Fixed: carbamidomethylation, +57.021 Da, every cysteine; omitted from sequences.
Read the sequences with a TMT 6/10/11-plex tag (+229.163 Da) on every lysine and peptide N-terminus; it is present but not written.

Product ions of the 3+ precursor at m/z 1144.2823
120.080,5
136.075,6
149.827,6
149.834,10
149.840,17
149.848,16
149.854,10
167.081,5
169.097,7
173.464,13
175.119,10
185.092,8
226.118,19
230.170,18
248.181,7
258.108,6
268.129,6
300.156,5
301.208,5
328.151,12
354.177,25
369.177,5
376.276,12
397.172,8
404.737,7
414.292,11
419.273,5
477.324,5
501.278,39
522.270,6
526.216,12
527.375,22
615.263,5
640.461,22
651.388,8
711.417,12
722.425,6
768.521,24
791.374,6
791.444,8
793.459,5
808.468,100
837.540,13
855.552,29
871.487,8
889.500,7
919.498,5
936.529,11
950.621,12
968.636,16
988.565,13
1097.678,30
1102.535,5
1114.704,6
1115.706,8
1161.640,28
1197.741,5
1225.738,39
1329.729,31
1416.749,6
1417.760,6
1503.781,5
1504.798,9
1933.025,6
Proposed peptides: {"ALLLQSIEQPSTTSTQSSPAPQQPPLPSAAR": "high"}
Modifications: only the fixed ones
Elemental formula: C146[13C]4H249N40[15N]O50
Calculated mass: 3429.8307 Da
Mass error: -1.6 ppm
Intensity explained: 70%
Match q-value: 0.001
Source protein: mRNA 3'-end-processing protein RNA14 (CTHT_0016880, G0S2D8)
Position in protein: 795-825
Species: Chaetomium thermophilum
Precursor neutral mass: 3429.825 Da
Order not shown by the fragments: P10-Q16, P19-A20, P21-Q22, P25-L26, P27-A30
Peak labels: y1 175.119, y5 501.278, y7 711.417, y8 808.468, y8(2+) 404.737, y9 936.529, y11 1161.640, y13 1329.729, y14 1416.749, y15 1503.781, b1 301.208, b2 414.292, b3 527.375, b4 640.461, b5 768.521, b6 855.552, b7 968.636, b8 1097.678, b9 1225.738, y8-NH3 791.444, y9-NH3 919.498, b6-H2O 837.540, b7-H2O 950.621, a9 1197.741, internal-PS-H2O 167.081, internal-PA 169.097, internal-PS 185.092, internal-QP 226.118, internal-EQ 258.108, internal-PQQ 354.177, internal-PAPQQ 522.270, whole tag 230.170, y14 M+1 1417.760

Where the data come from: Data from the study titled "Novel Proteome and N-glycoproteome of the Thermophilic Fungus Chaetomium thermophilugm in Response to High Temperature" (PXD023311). The origin of the sample is Thermochaetoides thermophila. The sample: strain: CGMCC 3.17990; material: mycelium; medium: CCM medium; time: 3 days growth; temperature: 30, 50 and 55 °C mixed in one TMT set; fraction: 1. Proteolytic enzyme: trypsin. Fragmentation: HCD; instrument: Q Exactive Plus.